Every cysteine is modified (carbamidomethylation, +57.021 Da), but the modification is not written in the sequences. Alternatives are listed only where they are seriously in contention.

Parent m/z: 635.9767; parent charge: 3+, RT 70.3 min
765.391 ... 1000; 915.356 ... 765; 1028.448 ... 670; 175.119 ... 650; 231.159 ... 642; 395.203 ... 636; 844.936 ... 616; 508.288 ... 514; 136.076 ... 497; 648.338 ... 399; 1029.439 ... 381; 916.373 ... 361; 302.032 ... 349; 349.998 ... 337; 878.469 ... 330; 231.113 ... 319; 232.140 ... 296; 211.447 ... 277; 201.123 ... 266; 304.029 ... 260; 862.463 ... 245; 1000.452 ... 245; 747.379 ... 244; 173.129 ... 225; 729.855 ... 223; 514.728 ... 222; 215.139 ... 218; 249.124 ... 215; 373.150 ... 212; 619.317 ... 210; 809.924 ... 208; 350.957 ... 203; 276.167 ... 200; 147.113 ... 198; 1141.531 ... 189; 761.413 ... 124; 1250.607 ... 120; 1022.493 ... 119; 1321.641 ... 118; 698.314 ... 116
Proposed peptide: GCADRPEELLEQLYGR (confidence 99%)
Modified residues: only the fixed ones; Mass error: +1.7 ppm; Intensity explained: 53%; Protein: Interleukin-17D (IL17D, Q8TAD2); Protein positions: 30-45; Neutral mass: 1904.908 Da
Interpreted peaks:
- 136.076: imm Y
- 175.119: y1
- 232.140: y2
- 395.203: y3
- 508.288: y4
- 514.728: b9++
- 619.317: y5-NH3
- 747.379: y6-H2O
- 765.391: y6
- 844.936: y14++
- 878.469: y7
- 915.356: b8
- 1000.452: a9
- 1028.448: b9
- 1141.531: b10

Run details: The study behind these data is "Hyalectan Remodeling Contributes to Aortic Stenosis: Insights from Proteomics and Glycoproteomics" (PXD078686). The biological material was derived from Homo sapiens. Sample details: material: aortic valve leaflet; extract: 4 M guanidine hydrochloride extract (core matrisome), deglycosylated. Cleavage enzyme: trypsin. Fragment spectra were generated by HCD and measured on Q Exactive HF.